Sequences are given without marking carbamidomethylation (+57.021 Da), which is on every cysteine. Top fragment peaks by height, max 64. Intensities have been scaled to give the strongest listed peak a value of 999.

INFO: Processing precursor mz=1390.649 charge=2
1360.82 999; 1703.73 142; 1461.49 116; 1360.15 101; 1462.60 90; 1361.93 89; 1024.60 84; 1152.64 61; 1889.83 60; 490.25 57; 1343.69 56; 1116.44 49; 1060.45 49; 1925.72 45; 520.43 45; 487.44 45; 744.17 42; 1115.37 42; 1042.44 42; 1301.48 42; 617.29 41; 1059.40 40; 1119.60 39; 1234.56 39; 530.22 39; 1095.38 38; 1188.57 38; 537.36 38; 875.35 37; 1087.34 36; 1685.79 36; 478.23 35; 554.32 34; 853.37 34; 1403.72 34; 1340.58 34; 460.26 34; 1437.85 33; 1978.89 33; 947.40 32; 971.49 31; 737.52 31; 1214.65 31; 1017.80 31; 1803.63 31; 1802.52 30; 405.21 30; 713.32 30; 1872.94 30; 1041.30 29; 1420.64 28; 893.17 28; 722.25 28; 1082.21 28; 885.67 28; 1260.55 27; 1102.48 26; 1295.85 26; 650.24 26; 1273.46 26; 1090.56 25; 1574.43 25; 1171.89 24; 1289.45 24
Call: AMMDGEANASVELTPNMAGPAFDALEK
Posterior probability: 90%
Matched intensity: 54% | Cleavages seen: 7 of 26 | From protein: Galactofuranose-binding protein YtfQ (ytfQ, P39325) | Observed mass: 2779.283 Da | Order taken from the database: A1-A9, S10-V11, E12-L13, P15-A18, G19-A21, F22-D23, A24-K27
Peak annotations: 460.26 = y(4), 722.25 = y(6), 947.40 = y(9), 1360.82 = y(13), 1461.49 = y(14), 1703.73 = y(16), 1889.83 = y(18), 1420.64 = b(14), 1343.69 = y(13)-NH3, 1685.79 = y(16)-H2O, 617.29 = b(6)-H2O, 1059.40 = b(11)-H2O, 1060.45 = b(11)-NH3, 1188.57 = b(12)-H2O, 1301.48 = b(13)-H2O, 478.23 = a(5), 1361.93 = y(13) 13C, 1462.60 = y(14) 13C

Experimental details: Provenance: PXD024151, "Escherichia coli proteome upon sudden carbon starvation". The sample was prepared from Escherichia coli. Sample conditions: material: cells. The digest was prepared with trypsin. MS2 spectra: CID, acquired on LTQ Orbitrap Elite. Fragment m/z values are accurate only to about 0.5.